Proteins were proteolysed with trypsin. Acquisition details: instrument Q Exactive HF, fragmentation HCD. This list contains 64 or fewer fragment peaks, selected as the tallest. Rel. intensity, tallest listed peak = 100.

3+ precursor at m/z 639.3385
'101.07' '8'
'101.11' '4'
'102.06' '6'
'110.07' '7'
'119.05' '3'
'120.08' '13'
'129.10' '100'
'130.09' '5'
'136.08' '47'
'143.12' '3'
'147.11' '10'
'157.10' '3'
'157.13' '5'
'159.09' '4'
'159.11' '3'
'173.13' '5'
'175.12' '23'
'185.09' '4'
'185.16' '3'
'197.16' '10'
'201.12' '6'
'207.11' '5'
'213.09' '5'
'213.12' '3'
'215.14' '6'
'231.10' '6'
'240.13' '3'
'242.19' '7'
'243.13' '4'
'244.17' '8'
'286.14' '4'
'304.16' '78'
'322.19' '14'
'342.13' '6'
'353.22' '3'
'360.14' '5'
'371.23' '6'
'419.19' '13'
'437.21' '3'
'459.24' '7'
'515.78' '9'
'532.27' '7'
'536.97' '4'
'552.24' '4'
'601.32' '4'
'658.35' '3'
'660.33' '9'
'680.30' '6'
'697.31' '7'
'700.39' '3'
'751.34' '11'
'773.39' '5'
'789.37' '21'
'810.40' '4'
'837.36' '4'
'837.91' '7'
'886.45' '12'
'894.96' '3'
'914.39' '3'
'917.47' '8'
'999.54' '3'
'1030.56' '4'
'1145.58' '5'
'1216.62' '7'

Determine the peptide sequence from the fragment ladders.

The precursor's neutral mass is 1914.994 Da, given m/z 639.3385 and charge 3+.

The y ions, taken from the C-terminus, build up from water plus a proton (19.018):
y1 175.12: +156.10 = R
y2 304.16: +129.04 = E
y3 419.19: +115.03 = possibly D
y4 532.27: +113.08 = L/I
y5 660.33: +128.06 = Q
y6 789.37: +129.04 = E
y7 917.47: +128.10 = K
y8 1030.56: +113.09 = L/I
y9 1145.58: +115.02 = D
y10 1216.62: +71.04 = A
The whole peptide (MH+) lies 699.38 above the last y ion, matching a stretch that the mass alone does not identify

Stepping through the b ions from the N-terminus, beginning from a proton (1.007):
b2 242.19: +241.18 = a gap that fits K + L/I (order open)
b3 371.23: +129.04 = E
b5 601.32: +230.09 = a gap that fits E + T, or M + V (order open)
b6 700.39: +99.07 = V
b(n) 886.45: +186.06 = a gap that fits W, or A + D, or E + G (order open)
b(n) 999.54: +113.09 = L/I

These steps get as far as <241.18>E<230.09>VADLKEQL<115.03>ER, leaving the gaps open. Each L may be isoleucine.

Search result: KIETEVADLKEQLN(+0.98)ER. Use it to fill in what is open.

KI accounts for the 241.18 gap (calc. 241.179).
TE accounts for the 230.09 gap (calc. 230.090).
N(+0.98) accounts for the 115.03 gap (calc. 115.027).
The whole peptide comes to 1914.990 Da, against 1914.994 measured.

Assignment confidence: very high, 99%
Annotation:
  101.07 imm. Q
  101.11 a1
  102.06 imm. E
  175.12 y1
  213.09 internal ET-H2O
  215.14 internal IE-CO
  231.10 internal ET
  242.19 b2
  243.13 internal IE
  286.14 internal VAD
  304.16 y2
  342.13 internal ETE-H2O
  353.22 b3-H2O
  360.14 internal ETE
  371.23 b3
  419.19 y3
  459.24 y7++
  515.78 y8++
  532.27 y4
  601.32 b5
  658.35 y11++
  660.33 y5
  700.39 b6
  773.39 y13++
  789.37 y6
  837.91 y14++
  886.45 b8
  917.47 y7
  999.54 b9
  1030.56 y8
  1145.58 y9
  1216.62 y10